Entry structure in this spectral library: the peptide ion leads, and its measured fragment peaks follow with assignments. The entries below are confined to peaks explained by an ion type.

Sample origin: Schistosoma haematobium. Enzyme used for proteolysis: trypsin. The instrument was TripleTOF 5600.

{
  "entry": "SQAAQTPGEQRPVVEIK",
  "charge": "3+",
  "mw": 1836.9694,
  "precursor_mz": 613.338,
  "mz_values": [1622.916,1251.714,287.132,1352.765,1551.876,260.192,358.171,1480.816,1463.789,199.068,803.453,270.107,840.534,371.229,372.189,731.913,86.096,242.185,488.310,486.234,968.608,1335.736,256.129,327.168],
  "intensity_values": [100.0,33.5,30.3,27.6,25.9,18.7,12.9,12.0,11.2,9.8,8.0,5.8,4.1,4.0,4.0,3.6,3.6,3.3,3.2,2.8,2.8,2.7,2.7,2.7],
  "annotation": ["y15+","y11+","b3+","y12+","y14+","y2+","b4+","y13+","y13-NH3+","b2-NH3+","y15-NH3++","b3-NH3+","y7+","y3-H2O+","int(AAQT)","y13-H2O++","imm. L/I","y2-H2O+","y4+","b5+","y8+","y12-NH3+","int(TPG)","int(QTP)"]
}
Est. probability: 0.99

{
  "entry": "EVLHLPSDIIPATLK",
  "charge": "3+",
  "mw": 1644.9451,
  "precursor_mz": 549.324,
  "mz_values": [529.341,86.098,592.349,873.447,574.334,461.253,891.457,479.267,270.144,986.522,361.246,265.170,642.412,251.152,147.116,1004.524,223.158,432.283,976.547,229.115,709.425,364.237],
  "intensity_values": [100.0,35.0,27.4,25.4,23.4,20.4,18.7,17.7,16.0,9.4,9.4,9.3,8.4,8.4,6.7,6.7,6.1,5.7,5.4,5.3,4.7,4.4],
  "annotation": ["y5+","imm. L/I","b5+","b8-H2O+","b5-H2O+","b4-H2O+","b8+","b4+","int(PAT)","b9-H2O+","y3+","y5++","y6+","int(LH)","y1+","b9+","int(LH-CO)","y4+","a9+","b2+","y13++","int(LHL)"]
}
Est. probability: 0.99